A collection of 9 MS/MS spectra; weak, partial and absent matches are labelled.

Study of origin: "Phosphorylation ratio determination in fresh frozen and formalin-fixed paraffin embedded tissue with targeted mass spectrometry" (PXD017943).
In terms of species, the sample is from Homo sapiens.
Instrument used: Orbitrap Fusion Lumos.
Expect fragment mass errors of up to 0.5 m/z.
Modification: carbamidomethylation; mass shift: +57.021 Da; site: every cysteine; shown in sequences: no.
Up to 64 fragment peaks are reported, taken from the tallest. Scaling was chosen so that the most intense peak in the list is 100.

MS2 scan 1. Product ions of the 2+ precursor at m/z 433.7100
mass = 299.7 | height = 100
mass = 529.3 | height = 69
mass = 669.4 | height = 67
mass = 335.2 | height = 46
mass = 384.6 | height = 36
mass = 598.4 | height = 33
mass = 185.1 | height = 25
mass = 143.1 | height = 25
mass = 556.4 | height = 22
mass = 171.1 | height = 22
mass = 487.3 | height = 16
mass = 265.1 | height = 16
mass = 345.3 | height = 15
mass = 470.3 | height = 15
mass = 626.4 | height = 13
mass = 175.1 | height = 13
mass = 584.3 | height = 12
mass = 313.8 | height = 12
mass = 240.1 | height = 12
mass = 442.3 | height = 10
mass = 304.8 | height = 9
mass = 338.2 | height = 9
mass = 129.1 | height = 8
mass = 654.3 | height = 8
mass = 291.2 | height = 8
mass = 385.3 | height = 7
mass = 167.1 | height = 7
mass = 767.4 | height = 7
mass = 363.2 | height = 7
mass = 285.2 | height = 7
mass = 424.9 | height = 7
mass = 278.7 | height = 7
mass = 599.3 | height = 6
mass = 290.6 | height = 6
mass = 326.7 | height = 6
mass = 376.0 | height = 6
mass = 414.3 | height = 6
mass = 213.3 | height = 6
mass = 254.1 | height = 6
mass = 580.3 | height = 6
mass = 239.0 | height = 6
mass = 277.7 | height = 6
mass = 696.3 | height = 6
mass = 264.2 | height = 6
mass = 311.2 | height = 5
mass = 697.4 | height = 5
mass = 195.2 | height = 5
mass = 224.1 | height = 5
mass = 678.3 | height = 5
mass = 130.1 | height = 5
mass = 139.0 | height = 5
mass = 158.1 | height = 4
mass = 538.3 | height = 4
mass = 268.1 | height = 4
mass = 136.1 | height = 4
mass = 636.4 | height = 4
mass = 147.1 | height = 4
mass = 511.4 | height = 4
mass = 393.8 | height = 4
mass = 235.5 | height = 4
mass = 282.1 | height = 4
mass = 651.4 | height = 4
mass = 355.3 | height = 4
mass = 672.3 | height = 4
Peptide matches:
#1 VAS[+79.9663]PSGLR (prob. 0.99)
Chemical formula: C33H60N11O14P | Calculated mass: 865.4059 Da
What each peak is:
- a2, 143.1
- y1-17, 158.1
- b2, 171.1
- y1, 175.1
- b3-98, 240.1
- y5^2, 265.1
- y6-98^2, 299.7
- y7-98^2, 335.2
- b3, 338.2
- y3, 345.3
- p-98^2, 384.6
- y4-18, 414.3
- y5-18, 511.4
- y5, 529.3
- y6-98, 598.4
- y6-98 isotope, 599.3
- y7-98, 669.4
- y6-18, 678.3
- y6, 696.3
- y7, 767.4

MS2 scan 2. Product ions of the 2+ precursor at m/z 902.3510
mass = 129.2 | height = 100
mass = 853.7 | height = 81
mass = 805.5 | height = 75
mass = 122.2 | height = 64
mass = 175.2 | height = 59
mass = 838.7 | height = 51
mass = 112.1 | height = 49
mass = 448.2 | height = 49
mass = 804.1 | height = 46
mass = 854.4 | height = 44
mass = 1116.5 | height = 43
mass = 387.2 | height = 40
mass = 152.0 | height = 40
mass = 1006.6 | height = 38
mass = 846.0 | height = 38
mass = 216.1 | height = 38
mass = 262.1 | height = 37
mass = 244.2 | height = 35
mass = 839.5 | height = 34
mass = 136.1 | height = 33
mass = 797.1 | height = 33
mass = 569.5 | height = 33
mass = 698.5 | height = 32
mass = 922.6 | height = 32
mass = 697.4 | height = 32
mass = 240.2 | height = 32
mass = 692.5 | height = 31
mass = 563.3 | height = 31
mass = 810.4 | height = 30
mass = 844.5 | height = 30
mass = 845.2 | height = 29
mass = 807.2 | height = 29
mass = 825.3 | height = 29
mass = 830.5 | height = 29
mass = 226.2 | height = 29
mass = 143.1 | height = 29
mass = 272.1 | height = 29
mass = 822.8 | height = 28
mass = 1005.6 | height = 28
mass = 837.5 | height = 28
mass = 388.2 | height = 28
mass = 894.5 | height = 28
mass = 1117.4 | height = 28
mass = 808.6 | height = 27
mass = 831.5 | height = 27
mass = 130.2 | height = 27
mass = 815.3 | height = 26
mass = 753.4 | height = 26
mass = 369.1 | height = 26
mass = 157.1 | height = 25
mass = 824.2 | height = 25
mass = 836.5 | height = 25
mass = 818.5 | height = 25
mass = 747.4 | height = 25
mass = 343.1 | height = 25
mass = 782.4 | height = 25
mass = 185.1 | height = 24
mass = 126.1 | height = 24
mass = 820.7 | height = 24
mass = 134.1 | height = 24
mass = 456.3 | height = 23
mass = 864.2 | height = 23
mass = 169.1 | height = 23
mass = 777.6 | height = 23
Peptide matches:
#1 IADSSVQT[+79.9663]DDEDGESR (prob. 0.60)
#2 IADSS[+79.9663]VQTDDEDGESR (prob. 0.30)
#3 IADS[+79.9663]SVQTDDEDGESR (prob. 0.05)
Too few site-determining ions to place the modification firmly.
What each peak is for the first candidate:
- a2 or y1-18, 157.1
- y1, 175.2
- b2, 185.1
- y2, 262.1
- a3, 272.1
- b4-18, 369.1
- b4, 387.2
- y4, 448.2
- b5-18, 456.3
- y5, 563.3
- y6, 692.5
- y15-98^2, 797.1
- y7, 807.2
- y14^2, 810.4
- y15^2, 846.0
- p-98^2, 853.7
- b8-18, 864.2
- y8, 922.6
- y9-98, 1005.6

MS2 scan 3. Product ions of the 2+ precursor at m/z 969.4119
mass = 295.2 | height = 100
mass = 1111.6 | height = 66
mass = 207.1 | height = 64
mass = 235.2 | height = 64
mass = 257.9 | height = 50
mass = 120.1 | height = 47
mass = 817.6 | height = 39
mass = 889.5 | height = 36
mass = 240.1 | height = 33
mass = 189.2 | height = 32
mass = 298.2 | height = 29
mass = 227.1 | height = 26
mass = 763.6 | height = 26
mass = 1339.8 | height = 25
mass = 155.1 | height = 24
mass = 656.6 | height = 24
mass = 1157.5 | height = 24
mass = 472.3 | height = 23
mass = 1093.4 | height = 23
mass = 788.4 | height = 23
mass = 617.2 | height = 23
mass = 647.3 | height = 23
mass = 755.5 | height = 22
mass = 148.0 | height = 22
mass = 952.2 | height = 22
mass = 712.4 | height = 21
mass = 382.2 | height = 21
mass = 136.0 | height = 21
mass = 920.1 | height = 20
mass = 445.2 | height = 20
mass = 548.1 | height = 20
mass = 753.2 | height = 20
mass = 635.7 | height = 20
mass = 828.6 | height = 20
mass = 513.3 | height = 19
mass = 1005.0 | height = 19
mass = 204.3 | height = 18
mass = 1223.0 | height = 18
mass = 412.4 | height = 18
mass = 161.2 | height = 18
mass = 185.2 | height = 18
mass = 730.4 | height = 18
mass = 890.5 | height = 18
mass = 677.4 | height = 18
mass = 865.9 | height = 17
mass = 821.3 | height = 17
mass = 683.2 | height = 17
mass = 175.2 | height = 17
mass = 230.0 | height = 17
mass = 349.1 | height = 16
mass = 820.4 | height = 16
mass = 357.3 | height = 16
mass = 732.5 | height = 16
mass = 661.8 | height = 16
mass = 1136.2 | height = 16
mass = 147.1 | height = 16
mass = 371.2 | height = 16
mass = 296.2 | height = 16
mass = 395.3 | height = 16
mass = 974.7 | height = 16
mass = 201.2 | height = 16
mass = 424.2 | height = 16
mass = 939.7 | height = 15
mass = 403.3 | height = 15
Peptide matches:
#1 TSS[+79.9663]LDNEGPHPDLLSFE (prob. 0.85)
#2 TS[+79.9663]SLDNEGPHPDLLSFE (prob. 0.10)
Too few site-determining ions to place the modification firmly.
Chemical formula: C80H121N20O34P | Calculated mass: 1936.8092 Da
What each peak is for the first candidate:
- imm(F), 120.1
- y1, 148.0
- a2, 161.2
- b2, 189.2
- b3-98, 257.9
- y2, 295.2
- b4-98, 371.2
- y3, 382.2
- y7, 820.4
- y10, 1111.6

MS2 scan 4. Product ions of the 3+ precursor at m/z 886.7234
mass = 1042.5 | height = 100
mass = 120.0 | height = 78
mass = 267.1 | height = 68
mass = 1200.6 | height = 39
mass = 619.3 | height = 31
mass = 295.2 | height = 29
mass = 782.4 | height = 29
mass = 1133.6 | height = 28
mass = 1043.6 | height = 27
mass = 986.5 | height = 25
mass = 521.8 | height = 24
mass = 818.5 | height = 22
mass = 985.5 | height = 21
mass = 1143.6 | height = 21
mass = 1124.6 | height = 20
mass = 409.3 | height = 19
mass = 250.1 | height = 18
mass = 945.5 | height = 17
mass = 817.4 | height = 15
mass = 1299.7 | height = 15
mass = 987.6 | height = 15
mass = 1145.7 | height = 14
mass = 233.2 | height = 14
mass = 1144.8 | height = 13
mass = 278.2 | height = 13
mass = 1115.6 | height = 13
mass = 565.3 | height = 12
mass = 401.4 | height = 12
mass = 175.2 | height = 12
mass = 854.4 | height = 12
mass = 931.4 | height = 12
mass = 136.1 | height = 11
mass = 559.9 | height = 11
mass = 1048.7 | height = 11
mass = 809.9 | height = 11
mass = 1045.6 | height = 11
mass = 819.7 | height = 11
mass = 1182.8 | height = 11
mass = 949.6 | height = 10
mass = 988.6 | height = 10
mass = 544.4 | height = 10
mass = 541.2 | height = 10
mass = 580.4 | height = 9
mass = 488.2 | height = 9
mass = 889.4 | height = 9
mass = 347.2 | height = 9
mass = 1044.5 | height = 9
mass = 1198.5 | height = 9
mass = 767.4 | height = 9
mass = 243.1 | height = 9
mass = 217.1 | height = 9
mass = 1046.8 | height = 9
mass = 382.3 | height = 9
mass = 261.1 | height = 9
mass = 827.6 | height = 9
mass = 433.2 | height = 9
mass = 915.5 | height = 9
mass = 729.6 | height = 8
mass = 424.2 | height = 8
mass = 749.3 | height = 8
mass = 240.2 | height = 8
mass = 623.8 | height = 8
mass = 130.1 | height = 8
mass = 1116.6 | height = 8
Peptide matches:
#1 FFSSETTAAHS[+79.9663]LVGTPYYMSPER (prob. 0.40)
#2 FFSSETT[+79.9663]AAHSLVGTPYYMSPER (prob. 0.40)
#3 FFSSET[+79.9663]TAAHSLVGTPYYMSPER (prob. 0.10)
#4 FFSS[+79.9663]ETTAAHSLVGTPYYMSPER (prob. 0.10)
Too few site-determining ions to place the modification firmly.
What each peak is for the first candidate:
- imm(F), 120.0
- imm(Y), 136.1
- y1, 175.2
- a2, 267.1
- b2, 295.2
- b3, 382.3
- y3, 401.4
- y4, 488.2
- y8^2, 521.8
- b5-18, 580.4
- y5, 619.3
- b11^2, 623.8
- y6, 782.4
- y14-98^2, 809.9
- y7, 945.5
- y8, 1042.5
- y8 isotope, 1043.6
- y21-98^2, 1133.6
- y9, 1143.6
- y21^2, 1182.8
- y10, 1200.6
- y11, 1299.7

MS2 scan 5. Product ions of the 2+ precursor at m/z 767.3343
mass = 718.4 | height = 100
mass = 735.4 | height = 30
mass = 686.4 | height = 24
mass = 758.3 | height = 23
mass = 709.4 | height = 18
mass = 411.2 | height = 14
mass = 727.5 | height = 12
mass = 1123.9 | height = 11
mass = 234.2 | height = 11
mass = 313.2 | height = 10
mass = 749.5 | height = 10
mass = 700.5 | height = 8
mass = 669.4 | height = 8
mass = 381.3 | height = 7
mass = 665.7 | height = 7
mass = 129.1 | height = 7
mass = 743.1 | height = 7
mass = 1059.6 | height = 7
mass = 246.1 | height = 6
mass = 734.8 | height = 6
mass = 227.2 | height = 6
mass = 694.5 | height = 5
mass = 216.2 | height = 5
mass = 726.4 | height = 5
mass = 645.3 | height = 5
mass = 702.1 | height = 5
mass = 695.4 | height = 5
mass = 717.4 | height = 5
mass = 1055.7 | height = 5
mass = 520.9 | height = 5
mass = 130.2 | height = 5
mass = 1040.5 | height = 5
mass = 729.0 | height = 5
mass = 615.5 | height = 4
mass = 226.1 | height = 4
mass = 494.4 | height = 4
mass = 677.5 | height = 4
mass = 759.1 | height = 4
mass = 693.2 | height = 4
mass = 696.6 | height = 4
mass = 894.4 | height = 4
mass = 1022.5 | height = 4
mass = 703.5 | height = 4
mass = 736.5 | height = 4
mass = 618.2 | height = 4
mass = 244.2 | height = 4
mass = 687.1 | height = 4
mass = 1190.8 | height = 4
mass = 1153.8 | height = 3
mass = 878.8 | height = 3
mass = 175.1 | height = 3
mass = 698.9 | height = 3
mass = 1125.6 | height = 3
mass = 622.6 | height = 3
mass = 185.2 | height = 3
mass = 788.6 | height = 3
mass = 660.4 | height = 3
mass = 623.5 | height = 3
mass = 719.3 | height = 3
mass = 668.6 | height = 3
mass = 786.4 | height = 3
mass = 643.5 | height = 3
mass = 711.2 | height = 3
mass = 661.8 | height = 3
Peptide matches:
#1 SRS[+79.9663]PSTESQLM[+15.9949]SK (prob. 0.95)
Chemical formula: C57H101N18O27PS | Calculated mass: 1532.6542 Da
What each peak is:
- y1-18, 129.1
- b2-17, 227.2
- y2, 234.2
- b2, 244.2
- b3-98, 313.2
- y3, 381.3
- b3, 411.2
- y4, 494.4
- y6, 709.4
- p-98^2, 718.4
- b7-98, 727.5
- p-18^2, 758.3
- b8-18, 894.4
- b9-18, 1022.5
- b9, 1040.5
- b10-98, 1055.7
- a10, 1125.6

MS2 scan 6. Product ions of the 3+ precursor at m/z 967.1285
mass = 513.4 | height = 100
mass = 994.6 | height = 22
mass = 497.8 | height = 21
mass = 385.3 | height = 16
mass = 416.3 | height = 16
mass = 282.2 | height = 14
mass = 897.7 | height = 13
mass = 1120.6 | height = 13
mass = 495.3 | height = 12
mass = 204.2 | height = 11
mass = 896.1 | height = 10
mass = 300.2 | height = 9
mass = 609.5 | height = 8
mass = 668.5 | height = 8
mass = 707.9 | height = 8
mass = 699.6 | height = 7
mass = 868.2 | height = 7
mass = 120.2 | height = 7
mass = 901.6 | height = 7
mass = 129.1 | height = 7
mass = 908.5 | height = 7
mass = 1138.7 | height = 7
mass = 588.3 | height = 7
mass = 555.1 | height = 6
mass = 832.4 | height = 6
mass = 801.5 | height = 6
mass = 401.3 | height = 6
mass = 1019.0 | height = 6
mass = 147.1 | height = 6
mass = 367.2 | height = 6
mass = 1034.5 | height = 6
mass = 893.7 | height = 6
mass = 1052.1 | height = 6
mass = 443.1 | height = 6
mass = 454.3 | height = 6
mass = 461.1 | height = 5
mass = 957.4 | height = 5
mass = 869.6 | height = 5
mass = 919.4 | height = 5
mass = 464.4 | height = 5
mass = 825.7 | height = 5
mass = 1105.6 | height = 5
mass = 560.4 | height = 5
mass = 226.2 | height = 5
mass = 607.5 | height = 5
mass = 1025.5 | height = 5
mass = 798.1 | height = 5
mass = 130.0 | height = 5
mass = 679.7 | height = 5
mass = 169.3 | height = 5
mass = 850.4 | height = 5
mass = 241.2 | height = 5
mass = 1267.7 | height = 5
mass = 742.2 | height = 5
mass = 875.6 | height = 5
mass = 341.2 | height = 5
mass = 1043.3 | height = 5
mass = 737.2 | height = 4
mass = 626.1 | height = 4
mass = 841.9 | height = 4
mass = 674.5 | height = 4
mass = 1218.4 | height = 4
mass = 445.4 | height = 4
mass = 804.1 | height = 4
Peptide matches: not identified

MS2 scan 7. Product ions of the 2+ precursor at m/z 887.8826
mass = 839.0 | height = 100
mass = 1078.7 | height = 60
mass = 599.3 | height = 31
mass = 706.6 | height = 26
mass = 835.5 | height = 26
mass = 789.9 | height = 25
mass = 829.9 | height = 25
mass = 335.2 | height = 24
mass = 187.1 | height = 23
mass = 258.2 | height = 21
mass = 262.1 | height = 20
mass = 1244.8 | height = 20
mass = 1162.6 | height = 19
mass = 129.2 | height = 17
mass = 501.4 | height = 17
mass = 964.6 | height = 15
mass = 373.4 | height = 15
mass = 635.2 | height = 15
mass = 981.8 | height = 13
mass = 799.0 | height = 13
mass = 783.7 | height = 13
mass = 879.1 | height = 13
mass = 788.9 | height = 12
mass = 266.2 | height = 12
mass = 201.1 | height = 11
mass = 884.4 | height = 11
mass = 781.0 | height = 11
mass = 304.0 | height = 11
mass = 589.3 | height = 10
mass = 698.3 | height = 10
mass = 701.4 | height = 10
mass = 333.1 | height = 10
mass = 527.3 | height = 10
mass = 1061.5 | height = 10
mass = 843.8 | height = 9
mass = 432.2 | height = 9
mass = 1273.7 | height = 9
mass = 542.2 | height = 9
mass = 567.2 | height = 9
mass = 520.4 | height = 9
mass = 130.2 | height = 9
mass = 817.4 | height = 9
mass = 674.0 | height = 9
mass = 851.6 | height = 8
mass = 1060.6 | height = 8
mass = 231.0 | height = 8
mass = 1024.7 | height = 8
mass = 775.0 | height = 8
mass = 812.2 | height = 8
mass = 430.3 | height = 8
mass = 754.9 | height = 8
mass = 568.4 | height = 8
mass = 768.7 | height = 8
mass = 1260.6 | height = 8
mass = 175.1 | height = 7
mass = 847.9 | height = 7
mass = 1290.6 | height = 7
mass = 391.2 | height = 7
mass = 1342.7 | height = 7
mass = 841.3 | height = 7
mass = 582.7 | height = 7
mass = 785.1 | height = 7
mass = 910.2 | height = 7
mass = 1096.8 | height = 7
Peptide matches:
#1 KHS[+79.9663]PS[+79.9663]PPPPTPTESR (prob. 0.99)
Chemical formula: C70H113N21O29P2 | Calculated mass: 1773.7488 Da
What each peak is:
- y1, 175.1
- y2, 262.1
- b2, 266.2
- b3-98, 335.2
- y3-18, 373.4
- y3, 391.2
- b4-98, 432.2
- y5, 589.3
- b5-98, 599.3
- y13-98^2, 706.6
- y14-98^2, 775.0
- p-98^2, 839.0
- p-18^2, 879.1
- y8, 884.4
- y9-17, 964.6
- y10-18, 1060.6
- y10, 1078.7
- y12-98, 1244.8
- y12, 1342.7

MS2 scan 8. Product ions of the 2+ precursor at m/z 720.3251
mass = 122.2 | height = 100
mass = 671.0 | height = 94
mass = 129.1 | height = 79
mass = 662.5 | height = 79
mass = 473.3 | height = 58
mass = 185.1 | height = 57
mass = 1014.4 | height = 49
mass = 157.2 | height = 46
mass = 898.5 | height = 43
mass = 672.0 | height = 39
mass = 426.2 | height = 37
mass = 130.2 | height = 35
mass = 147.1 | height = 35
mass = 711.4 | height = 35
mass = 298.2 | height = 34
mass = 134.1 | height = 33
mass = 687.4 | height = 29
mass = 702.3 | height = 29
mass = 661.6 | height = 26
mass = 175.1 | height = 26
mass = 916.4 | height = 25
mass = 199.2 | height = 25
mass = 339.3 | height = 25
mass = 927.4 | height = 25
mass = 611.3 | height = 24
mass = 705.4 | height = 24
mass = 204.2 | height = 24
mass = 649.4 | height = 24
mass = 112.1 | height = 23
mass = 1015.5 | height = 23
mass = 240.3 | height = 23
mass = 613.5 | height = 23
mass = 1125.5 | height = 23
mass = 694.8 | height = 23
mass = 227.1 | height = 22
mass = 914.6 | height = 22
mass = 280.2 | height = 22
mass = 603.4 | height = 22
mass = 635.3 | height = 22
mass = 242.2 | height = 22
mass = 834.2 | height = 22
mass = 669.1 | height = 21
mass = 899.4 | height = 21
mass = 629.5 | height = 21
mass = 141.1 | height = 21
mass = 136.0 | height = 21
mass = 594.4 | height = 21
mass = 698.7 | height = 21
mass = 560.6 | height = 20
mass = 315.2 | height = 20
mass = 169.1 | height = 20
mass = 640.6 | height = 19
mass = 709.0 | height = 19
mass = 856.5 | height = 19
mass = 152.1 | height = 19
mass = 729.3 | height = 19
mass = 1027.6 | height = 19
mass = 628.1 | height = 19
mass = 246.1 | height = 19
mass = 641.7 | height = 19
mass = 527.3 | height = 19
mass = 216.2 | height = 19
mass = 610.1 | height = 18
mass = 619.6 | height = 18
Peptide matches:
#1 SPLQSAESS[+79.9663]PTAGK (prob. 0.95)
#2 SPLQSAES[+79.9663]SPTAGK (prob. 0.05)
Too few site-determining ions to place the modification firmly.
Chemical formula: C56H95N16O26P | Calculated mass: 1438.6341 Da
What each peak is for the first candidate:
- y1-18, 129.1
- y1, 147.1
- a2, 157.2
- b2, 185.1
- y2, 204.2
- b3-18, 280.2
- b3, 298.2
- y7-98^2, 315.2
- b4, 426.2
- y5, 473.3
- p-98^2, 671.0
- p-18^2, 711.4
- y10-98, 916.4
- y9, 927.4
- y10, 1014.4
- y10 isotope, 1015.5
- y11-17, 1125.5

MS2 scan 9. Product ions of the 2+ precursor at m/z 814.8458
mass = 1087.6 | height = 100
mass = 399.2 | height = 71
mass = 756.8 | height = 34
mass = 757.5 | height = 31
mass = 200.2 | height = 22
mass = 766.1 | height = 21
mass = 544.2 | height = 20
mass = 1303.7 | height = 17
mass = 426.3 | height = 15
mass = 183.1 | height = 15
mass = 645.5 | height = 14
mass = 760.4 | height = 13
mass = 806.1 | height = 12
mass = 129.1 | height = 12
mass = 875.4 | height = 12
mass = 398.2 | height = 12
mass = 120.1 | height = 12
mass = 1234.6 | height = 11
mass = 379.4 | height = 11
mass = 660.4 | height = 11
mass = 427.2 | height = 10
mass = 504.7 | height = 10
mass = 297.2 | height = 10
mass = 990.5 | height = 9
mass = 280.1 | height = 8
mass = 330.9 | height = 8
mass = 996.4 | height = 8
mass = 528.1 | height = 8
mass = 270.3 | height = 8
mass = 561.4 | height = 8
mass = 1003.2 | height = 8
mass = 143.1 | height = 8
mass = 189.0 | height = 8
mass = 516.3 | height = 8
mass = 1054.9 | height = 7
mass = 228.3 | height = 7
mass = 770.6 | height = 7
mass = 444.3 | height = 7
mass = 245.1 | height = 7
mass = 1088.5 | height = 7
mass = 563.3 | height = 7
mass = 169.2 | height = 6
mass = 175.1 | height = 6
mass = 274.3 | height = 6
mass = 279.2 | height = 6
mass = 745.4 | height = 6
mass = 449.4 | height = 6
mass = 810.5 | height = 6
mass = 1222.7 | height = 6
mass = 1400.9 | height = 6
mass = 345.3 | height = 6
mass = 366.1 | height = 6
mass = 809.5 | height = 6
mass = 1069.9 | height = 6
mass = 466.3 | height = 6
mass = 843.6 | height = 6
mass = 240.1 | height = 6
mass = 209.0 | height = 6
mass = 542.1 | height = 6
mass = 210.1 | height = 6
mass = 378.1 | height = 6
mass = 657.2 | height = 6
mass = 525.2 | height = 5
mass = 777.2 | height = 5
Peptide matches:
#1 QVS[+79.9663]FPDDDEEIVR (prob. 0.99)
Chemical formula: C66H102N17O29P | Calculated mass: 1627.6767 Da
What each peak is:
- imm(F), 120.1
- y1, 175.1
- a2, 200.2
- b2, 228.3
- y2, 274.3
- b3-98, 297.2
- b3-17, 378.1
- b4-98, 444.3
- y4, 516.3
- b4-17, 525.2
- y9^2, 544.2
- y5, 645.5
- y6, 760.4
- p-98^2, 766.1
- p-18^2, 806.1
- y7, 875.4
- y8, 990.5
- y9, 1087.6
- y9 isotope, 1088.5
- y10, 1234.6
- y11-98, 1303.7